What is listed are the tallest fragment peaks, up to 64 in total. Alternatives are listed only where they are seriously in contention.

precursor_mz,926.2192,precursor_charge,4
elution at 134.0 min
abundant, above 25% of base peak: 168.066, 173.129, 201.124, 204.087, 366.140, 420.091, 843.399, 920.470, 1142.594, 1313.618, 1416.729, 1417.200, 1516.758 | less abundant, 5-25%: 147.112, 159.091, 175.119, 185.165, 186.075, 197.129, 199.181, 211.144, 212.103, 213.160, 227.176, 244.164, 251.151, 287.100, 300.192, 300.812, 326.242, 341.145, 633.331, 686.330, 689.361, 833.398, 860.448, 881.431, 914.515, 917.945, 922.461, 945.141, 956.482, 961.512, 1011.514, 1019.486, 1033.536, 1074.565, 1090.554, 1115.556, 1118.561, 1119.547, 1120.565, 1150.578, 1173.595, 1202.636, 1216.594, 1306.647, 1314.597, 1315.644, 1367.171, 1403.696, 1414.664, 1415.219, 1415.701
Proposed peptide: INSAHYYAVVWVNGIHVVEHEGGHLPFEADITK (uncertain)
Measured neutral mass: 3700.848 Da
Peak assignments:
| m/z | ion |
|---|---|
| 147.112 | y1 |
| 159.091 | imm W |
| 686.330 | b6 |
| 881.431 | y16-NH3++ |
| 920.470 | y8 |
| 1019.486 | b9 |
| 1033.536 | y9 |
| 1118.561 | b10 |
| 1403.696 | b12 |

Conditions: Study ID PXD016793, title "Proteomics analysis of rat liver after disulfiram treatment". This sample is of Rattus norvegicus origin. Recorded for this sample: strain: Sprague-Dawley; material: liver; treatment: disulfiram; dose: 100 mg/kg body weight; medium: standard diet; time: 12 weeks. Cleaved with trypsin. Tandem mass spectra were obtained on Q Exactive by means of HCD fragmentation.